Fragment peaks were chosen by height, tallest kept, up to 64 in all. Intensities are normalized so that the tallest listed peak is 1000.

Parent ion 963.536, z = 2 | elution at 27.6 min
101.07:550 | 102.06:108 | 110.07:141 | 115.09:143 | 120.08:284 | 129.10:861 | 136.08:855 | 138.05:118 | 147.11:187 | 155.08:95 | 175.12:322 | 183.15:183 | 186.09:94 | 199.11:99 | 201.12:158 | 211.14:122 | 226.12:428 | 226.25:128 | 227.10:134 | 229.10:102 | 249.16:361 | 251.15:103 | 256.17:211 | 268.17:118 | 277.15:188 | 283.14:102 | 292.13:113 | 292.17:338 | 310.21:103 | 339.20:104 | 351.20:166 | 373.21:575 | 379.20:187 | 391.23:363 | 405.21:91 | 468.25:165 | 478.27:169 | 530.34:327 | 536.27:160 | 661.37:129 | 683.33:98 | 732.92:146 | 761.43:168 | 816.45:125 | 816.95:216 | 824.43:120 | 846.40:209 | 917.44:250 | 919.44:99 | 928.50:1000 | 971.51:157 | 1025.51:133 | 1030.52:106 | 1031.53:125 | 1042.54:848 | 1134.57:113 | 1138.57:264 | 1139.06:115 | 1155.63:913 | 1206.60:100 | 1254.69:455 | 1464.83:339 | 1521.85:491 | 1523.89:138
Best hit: LYQGPIVLNPWDQVKR (confidence 0.99)
PTMs: none
Monoisotopic mass: 1925.0523 Da
Explained intensity: 53%
Bond coverage: 9 of 15
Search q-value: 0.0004
Protein: Alpha-S2-casein (CSN1S2, P02663)
Protein positions: 114-129
Species: Bos taurus
Neutral mass: 1925.057 Da
Peak annotations: 101.07: Q immonium, 136.08: Y immonium, 155.08: internal-GP, 175.12: y1, 183.15: internal-PI-CO, 186.09: internal-QG, 211.14: internal-PI, 249.16: a2, 268.17: internal-GPI, 277.15: b2, 292.13: internal-YQ, 310.21: internal-PIV, 405.21: b3, 530.34: y4, 732.92: y12²⁺, 761.43: y13²⁺, 816.45: y14-H2O²⁺, 816.95: y14-NH3²⁺, 928.50: y7, 1025.51: y8-NH3, 1042.54: y8, 1155.63: y9, 1254.69: y10, 1464.83: y12, 1521.85: y13

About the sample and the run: Sample: Homo sapiens. Conditions of this sample: material: ancient tooth. Protein cleavage by trypsin. The instrument was Orbitrap Exploris 480.